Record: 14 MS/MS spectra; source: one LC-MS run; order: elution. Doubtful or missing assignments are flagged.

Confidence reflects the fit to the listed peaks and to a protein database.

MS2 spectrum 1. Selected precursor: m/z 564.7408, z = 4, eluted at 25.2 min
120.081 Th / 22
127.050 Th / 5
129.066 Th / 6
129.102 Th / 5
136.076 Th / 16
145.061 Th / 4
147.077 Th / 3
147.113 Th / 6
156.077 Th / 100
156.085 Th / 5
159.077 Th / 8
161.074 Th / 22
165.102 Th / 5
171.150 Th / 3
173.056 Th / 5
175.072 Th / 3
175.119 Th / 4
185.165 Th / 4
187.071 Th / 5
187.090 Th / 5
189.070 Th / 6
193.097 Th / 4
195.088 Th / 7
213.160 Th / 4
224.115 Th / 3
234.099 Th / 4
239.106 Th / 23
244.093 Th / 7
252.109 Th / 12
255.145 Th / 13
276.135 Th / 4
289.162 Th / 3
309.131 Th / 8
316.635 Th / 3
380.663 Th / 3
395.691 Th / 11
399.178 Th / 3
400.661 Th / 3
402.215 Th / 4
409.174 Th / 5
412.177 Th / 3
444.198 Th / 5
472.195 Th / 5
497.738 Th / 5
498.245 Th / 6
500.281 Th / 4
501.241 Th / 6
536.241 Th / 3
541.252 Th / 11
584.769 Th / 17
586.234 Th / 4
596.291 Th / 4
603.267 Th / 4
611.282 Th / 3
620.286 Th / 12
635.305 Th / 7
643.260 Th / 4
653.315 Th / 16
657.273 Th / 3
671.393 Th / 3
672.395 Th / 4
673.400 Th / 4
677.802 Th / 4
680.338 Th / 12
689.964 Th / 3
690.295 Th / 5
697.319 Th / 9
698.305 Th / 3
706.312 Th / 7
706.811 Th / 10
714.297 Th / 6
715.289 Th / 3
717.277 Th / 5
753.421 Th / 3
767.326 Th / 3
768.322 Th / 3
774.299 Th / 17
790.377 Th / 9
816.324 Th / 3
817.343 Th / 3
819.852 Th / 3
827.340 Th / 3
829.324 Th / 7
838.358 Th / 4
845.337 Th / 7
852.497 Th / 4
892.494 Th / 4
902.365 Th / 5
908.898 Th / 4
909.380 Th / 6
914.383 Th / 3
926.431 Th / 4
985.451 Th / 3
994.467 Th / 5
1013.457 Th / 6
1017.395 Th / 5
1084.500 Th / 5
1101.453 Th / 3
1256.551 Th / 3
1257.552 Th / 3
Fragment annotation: Imm-F at 120.081, int. SG-18 at 127.050, int. GA at 129.066, Imm-Y at 136.076, int. SG at 145.061, int. SS-28 at 147.077, y1 at 156.077, int. AS at 159.077, a2 at 161.074, int. GD at 173.056, int. SS at 175.072, int. DA at 187.071, b2 at 189.070, int. GH at 195.088, int. AGD at 244.093, int. GGH at 252.109, y2 at 255.145, int. GGHG at 309.131, y7(2+) at 395.691, int. GFHG at 399.178, y3 at 402.215, y9(2+) at 497.738, y10(2+) at 541.252, y11(2+) at 584.769, y5 at 596.291, y12-18(2+) at 611.282, y12(2+) at 620.286, y6 at 653.315, y13(2+) at 677.802, y22(3+) at 689.964, y22(3+) 13C at 690.295, y14(2+) at 706.312, y14(2+) 13C at 706.811, b8 at 717.277, b9 at 774.299, y7 at 790.377, a10 at 817.343, b10 at 845.337, b11 at 902.365, y19(2+) at 908.898, y9 at 994.467, b12 at 1017.395
Best candidate: GMGGHGYGGAGDASSGFHGGHFVH 99%
Molecular formula: C97H130N32O30S
Mass error: -0.5 ppm
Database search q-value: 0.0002
Order not shown by the fragments: G1-M2, G3-H5, G6-G8, G16-F17, G20-H21

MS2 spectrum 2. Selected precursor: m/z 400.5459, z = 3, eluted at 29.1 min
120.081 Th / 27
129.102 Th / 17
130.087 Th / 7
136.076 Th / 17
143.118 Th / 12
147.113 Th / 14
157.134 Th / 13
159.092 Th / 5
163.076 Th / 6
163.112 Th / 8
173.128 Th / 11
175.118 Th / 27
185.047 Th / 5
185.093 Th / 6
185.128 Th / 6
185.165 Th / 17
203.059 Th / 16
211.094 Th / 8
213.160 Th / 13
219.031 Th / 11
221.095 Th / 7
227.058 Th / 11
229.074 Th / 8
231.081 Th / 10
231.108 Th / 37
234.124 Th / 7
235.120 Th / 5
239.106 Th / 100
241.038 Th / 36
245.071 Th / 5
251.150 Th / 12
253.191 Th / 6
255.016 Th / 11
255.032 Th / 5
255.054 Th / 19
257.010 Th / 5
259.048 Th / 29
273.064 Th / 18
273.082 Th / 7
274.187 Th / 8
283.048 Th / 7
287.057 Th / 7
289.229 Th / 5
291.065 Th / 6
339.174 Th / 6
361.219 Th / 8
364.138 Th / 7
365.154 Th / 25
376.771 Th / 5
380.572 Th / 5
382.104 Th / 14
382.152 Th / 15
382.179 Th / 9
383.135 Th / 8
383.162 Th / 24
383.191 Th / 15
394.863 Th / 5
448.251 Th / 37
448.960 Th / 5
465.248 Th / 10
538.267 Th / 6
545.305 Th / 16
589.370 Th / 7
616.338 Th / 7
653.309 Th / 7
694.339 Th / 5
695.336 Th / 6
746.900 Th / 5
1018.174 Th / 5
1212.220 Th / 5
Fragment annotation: y1 at 175.118, b2 at 251.150, y2 at 274.187, y3 at 361.219, y4 at 448.251, b4 at 465.248, b6 at 653.309
Best candidate: LHVDMGVSSVR 90%
Molecular formula: C50H86N16O16S
Mass error: +2.5 ppm
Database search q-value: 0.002
Order not shown by the fragments: L1-H2, V3-D4, M5-G6

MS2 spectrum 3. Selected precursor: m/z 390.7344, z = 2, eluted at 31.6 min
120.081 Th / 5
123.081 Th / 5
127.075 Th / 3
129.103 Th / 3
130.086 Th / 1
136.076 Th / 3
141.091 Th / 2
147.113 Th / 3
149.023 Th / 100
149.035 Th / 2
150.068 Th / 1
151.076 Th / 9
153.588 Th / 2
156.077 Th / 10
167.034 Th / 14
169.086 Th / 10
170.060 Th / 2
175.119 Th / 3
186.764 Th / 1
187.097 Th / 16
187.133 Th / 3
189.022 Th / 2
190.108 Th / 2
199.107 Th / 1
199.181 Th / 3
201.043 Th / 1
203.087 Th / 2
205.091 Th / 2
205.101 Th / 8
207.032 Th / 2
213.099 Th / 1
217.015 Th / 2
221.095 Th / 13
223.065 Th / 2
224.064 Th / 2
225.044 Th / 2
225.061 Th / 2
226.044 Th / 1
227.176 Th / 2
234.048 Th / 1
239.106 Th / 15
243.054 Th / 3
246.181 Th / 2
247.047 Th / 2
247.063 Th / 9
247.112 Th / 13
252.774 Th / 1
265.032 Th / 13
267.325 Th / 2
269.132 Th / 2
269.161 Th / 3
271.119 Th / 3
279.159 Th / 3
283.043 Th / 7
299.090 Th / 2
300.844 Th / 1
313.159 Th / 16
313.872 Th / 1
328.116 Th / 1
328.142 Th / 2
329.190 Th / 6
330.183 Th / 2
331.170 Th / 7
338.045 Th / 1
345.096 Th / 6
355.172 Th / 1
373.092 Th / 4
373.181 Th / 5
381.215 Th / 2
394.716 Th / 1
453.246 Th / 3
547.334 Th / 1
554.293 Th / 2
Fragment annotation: no assignments
Best candidate: unassigned

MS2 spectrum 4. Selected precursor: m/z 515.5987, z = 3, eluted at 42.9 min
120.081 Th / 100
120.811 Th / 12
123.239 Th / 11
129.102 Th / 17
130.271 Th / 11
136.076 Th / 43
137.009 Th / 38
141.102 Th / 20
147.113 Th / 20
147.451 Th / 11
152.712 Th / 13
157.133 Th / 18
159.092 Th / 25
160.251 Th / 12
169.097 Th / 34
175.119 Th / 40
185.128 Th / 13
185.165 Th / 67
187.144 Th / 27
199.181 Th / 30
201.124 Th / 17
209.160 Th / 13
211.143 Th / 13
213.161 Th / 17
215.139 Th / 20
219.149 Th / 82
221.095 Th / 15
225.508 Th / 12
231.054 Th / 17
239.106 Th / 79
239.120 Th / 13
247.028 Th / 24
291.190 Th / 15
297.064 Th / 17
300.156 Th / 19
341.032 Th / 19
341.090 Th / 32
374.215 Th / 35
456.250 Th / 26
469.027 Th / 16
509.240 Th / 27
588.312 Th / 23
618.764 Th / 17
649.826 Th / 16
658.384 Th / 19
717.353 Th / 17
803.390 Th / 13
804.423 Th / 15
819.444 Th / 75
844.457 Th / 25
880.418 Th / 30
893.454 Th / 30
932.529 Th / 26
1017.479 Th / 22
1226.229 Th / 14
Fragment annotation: Imm-F at 120.081, Imm-Y at 136.076, y1 at 175.119, a2 at 219.149, y3 at 374.215, y8(2+) at 509.240, y5 at 588.312, y11(2+) at 649.826, y6 at 717.353, y7 at 880.418, y8 at 1017.479
Best candidate: FVPALHYEVDAQR 99%
Molecular formula: C71H105N19O20
Mass error: -2.6 ppm
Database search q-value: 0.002
Order not shown by the fragments: F1-V2, P3-L5, V9-D10, A11-Q12

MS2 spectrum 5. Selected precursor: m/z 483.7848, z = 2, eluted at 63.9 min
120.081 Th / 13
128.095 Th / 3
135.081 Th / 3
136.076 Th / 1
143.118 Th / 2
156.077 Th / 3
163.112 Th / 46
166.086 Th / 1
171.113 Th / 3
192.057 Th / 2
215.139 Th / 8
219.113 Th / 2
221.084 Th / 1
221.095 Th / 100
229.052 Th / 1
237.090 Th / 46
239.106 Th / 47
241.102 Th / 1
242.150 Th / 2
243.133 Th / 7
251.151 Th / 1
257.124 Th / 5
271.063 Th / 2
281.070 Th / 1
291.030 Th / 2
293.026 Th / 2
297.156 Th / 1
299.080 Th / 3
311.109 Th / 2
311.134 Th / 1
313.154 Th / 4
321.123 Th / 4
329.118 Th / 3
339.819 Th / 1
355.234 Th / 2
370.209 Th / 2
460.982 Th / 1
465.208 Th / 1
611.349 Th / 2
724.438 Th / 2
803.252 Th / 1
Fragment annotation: a2 at 215.139, b2 at 243.133, y2 at 257.124, y3 at 370.209, y5 at 611.349, y6 at 724.438
Best candidate: LEILQIHT 50%

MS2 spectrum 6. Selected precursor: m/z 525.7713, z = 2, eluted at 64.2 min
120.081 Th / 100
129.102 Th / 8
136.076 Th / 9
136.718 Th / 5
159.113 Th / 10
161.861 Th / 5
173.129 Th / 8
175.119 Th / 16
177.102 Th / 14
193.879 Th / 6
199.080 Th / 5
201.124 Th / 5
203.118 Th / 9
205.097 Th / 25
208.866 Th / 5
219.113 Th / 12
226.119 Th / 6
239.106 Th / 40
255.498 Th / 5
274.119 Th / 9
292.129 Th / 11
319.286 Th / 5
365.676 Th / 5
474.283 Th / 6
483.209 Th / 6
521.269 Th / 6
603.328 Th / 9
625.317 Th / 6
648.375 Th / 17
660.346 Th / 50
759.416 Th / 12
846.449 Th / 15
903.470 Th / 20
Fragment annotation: Imm-F at 120.081, y1 at 175.119, a2 at 177.102, b2 at 205.097, b3-18 at 274.119, b3 at 292.129, y3 at 474.283, y4 at 603.328, y5 at 660.346, y6 at 759.416, y7 at 846.449, y8 at 903.470
Best candidate: FGSVGEWLR 99%
Molecular formula: C49H71N13O13
Mass error: -1.3 ppm
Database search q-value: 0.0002
Order not shown by the fragments: W7-L8

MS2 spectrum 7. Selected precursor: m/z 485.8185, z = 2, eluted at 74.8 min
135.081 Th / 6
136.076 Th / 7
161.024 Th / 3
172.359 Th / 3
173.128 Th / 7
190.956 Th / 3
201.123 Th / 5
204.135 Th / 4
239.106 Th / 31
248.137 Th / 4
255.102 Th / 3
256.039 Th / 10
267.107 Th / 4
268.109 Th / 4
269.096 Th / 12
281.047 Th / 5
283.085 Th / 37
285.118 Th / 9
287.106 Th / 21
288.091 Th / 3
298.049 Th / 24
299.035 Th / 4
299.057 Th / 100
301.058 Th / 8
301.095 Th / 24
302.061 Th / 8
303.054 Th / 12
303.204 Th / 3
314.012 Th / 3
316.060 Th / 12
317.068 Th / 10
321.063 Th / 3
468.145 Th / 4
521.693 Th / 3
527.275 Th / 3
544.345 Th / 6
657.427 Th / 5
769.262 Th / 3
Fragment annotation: a2 at 173.128, b2 at 201.123, y2 at 204.135, y3 at 303.204, y6 at 544.345, y7 at 657.427
Best candidate: ISLIGLAVGK 80%

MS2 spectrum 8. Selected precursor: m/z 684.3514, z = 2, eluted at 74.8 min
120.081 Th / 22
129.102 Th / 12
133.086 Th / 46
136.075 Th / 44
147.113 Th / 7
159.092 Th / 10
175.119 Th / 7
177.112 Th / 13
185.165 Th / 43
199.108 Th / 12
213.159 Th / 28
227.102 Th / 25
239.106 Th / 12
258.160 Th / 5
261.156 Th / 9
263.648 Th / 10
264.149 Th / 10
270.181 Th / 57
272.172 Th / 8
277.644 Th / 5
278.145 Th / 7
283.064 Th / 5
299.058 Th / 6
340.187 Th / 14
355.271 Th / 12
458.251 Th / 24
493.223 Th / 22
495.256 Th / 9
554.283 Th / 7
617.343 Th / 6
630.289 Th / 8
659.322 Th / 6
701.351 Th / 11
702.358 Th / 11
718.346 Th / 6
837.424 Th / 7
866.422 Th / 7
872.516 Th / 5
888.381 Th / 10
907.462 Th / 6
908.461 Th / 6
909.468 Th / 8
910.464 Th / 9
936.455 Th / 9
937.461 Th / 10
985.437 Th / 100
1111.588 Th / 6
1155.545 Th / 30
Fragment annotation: Imm-W at 159.092, y1 at 175.119, a2 at 185.165, b2 at 213.159, b3 at 270.181, y2 at 272.172, y3 at 458.251, y8(2+) at 493.223, y7 at 888.381, y8 at 985.437, y10 at 1155.545
Best candidate: VIGLPGEEDWPR 99%
Molecular formula: C62H94N16O19
Mass error: +0.1 ppm
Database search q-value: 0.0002
Order not shown by the fragments: V1-I2, G6-D9

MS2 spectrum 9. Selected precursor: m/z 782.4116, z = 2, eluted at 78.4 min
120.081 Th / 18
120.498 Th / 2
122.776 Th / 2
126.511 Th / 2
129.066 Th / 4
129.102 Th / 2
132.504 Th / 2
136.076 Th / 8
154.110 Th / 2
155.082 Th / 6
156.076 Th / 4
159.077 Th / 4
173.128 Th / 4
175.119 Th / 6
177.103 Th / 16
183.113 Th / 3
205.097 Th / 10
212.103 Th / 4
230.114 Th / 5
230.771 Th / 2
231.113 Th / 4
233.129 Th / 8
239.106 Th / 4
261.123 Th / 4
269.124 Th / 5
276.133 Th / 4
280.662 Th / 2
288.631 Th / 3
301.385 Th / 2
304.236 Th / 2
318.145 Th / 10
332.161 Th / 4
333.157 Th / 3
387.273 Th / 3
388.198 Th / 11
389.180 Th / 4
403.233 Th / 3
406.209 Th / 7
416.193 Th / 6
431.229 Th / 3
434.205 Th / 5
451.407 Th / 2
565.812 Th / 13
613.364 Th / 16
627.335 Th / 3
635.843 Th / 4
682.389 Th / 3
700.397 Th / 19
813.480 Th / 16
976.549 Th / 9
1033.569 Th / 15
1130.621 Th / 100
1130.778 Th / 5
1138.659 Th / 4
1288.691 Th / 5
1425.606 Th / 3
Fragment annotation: Imm-F at 120.081, int. AG at 129.066, Imm-Y at 136.076, int. PG at 155.082, int. GT at 159.077, y1 at 175.119, a2 at 177.103, b2 at 205.097, int. AGT-18 at 212.103, int. AGT at 230.114, b3 at 276.133, int. PGY at 318.145, b4 at 333.157, y3 at 387.273, a5 at 406.209, b5-18 at 416.193, int. PGYL at 431.229, b5 at 434.205, y10(2+) at 565.812, y5 at 613.364, y12-18(2+) at 635.843, y6-18 at 682.389, y6 at 700.397, y7 at 813.480, y8 at 976.549, y9 at 1033.569, y10 at 1130.621, y12 at 1288.691
Best candidate: GFAGTPGYLSPEVLR 99%
Molecular formula: C72H110N18O21
Mass error: -0.4 ppm
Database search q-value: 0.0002
Order not shown by the fragments: G1-F2, P11-E12, V13-L14

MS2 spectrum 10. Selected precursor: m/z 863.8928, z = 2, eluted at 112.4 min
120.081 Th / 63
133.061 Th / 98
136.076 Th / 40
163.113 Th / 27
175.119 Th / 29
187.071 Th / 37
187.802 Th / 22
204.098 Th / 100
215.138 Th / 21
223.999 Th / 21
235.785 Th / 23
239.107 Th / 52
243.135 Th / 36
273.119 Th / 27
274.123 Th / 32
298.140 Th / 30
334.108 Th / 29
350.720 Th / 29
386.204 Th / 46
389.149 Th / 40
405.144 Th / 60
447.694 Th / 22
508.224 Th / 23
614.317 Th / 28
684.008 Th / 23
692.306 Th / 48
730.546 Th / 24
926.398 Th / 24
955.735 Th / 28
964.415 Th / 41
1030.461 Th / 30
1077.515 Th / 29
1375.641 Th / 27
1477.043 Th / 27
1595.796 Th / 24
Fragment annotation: Imm-F at 120.081, y1 at 133.061, y2-17 at 187.071, y2 at 204.098, int. SGQ at 273.119, b2 at 274.123, int. DSM at 334.108, int. SGQL at 386.204, b3 at 389.149, y4-17 at 405.144, b6 at 692.306, b9 at 964.415, b10 at 1077.515
Best candidate: LC[+57.0215]DFGVSGQLIDSMAN 90%
Molecular formula: C72H115N19O26S2
Mass error: +0.5 ppm
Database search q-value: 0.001
Order not shown by the fragments: L1-C2, F4-V6, S7-Q9, I11-M14

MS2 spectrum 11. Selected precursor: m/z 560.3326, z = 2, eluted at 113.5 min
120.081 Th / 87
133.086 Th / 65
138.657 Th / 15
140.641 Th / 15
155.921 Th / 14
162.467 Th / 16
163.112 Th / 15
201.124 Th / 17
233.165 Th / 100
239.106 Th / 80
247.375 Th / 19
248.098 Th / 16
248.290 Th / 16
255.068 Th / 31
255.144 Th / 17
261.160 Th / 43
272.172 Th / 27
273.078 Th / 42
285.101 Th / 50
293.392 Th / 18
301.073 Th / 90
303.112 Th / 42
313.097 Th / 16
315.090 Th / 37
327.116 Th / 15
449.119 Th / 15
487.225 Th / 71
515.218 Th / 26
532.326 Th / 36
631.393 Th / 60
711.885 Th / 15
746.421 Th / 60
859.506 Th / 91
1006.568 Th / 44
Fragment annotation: Imm-F at 120.081, a2 at 233.165, y2-17 at 255.144, b2 at 261.160, y2 at 272.172, y4 at 532.326, y5 at 631.393, y6 at 746.421, y7 at 859.506, y8 at 1006.568
Best candidate: IFLDVFLPR 99%
Molecular formula: C56H86N12O12
Mass error: +1.6 ppm
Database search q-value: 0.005
Order not shown by the fragments: F6-L7, P8-R9

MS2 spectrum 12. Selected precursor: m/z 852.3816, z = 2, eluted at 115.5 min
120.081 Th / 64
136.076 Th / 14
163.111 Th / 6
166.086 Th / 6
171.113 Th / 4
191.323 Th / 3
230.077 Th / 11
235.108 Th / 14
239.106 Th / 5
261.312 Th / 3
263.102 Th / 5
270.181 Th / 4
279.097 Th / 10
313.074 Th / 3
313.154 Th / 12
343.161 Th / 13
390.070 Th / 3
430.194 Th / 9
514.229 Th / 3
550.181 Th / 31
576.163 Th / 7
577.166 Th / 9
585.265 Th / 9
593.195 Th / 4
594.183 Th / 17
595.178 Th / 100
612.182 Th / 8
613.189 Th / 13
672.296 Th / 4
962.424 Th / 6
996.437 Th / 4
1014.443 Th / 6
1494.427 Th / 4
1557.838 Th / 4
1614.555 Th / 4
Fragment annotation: Imm-F at 120.081, Imm-Y at 136.076, y1 at 166.086, b2 at 230.077, y2 at 313.154, b3 at 343.161, b4 at 430.194, y5-18 at 672.296, b11-18 at 996.437, b11 at 1014.443
Best candidate: NDLSPASSGNAVYDFF 90%
Molecular formula: C76H106N18O27
Mass error: +0.7 ppm
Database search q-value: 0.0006
Order not shown by the fragments: N1-D2, P5-A11, V12-D14

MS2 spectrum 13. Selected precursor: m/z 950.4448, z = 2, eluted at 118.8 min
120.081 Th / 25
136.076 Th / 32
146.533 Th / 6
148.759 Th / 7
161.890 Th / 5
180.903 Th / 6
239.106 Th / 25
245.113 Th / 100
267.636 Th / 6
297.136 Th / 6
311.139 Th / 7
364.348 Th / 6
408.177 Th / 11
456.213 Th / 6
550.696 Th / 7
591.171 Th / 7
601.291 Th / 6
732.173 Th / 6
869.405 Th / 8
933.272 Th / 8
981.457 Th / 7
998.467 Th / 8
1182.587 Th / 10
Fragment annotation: Imm-F at 120.081, Imm-Y at 136.076, y2 at 245.113, int. YF at 311.139, y3 at 408.177, b8 at 869.405, b9 at 998.467, b11 at 1182.587
Best candidate: EPMIGVNQELAYFYPE 90%
Molecular formula: C88H126N18O27S
Mass error: -0.5 ppm
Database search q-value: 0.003
Order not shown by the fragments: E1-Q8, L10-A11, Y12-F13, P15-E16

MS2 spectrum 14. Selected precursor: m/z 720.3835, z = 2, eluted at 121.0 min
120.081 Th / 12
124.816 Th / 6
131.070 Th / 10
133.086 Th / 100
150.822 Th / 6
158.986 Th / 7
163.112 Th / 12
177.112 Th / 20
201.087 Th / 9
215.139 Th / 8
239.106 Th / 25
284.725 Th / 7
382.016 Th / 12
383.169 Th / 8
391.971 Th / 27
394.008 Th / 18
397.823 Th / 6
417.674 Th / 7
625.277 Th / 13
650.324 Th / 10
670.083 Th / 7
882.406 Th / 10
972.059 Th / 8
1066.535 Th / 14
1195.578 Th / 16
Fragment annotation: b6 at 625.277, b9 at 882.406, b11 at 1066.535, b12 at 1195.578
Best candidate: DGALHMIGSLAEIL 85%
Molecular formula: C63H106N16O20S
Mass error: +2.4 ppm
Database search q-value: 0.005
Order not shown by the fragments: D1-M6, I7-S9, L10-A11

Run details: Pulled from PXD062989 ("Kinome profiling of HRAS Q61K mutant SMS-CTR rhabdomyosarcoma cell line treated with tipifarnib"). Sample from Homo sapiens. The sample: strain: SMS-CTR; material: rhabdomyosarcoma cell line; genotype: HRAS Q61K mutant; extract: multiplexed kinase inhibitor bead enrichment. Cleaved with trypsin. The instrument in this experiment was Q Exactive HF; ions were fragmented by HCD.